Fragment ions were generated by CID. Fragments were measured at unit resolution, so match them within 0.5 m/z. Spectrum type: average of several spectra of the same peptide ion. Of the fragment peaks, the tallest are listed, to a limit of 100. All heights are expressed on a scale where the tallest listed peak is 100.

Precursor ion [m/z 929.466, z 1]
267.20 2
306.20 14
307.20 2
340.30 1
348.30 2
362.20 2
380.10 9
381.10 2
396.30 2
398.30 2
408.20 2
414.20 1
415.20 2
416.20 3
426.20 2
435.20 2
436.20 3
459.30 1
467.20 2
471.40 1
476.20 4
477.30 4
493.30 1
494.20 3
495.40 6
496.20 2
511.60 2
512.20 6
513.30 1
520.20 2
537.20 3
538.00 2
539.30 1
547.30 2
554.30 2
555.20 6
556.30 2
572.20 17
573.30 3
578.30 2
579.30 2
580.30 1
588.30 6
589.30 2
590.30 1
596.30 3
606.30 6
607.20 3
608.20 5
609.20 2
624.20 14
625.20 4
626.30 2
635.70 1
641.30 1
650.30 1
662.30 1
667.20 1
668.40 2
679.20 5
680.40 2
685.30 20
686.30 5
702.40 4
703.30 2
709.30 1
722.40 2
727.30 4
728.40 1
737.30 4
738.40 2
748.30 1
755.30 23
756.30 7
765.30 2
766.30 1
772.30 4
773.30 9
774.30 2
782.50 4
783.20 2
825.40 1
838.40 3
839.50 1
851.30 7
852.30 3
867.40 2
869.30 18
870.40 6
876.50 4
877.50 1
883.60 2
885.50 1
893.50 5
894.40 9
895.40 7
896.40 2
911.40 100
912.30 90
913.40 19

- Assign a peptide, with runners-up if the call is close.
  FPLHEMR
ID confidence: 99%
Lower-ranked matches: -

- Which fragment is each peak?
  {"y2+": 306.20, "y4+": 572.20, "y5+": 685.30, "b5+": 624.20, "b6+": 755.30, "precursor-H2O+": 911.40, "y4+ 13C": 573.30, "b5+ 13C": 625.20, "y5+ 13C": 686.30, "b6+ 13C": 756.30}

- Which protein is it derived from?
  Glutamate decarboxylase alpha (gadA, P69908), residues 32 to 38 (other genes whose proteins hold it: 1).

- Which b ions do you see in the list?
  b5 and b6.

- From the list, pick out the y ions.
  y2, y4 and y5.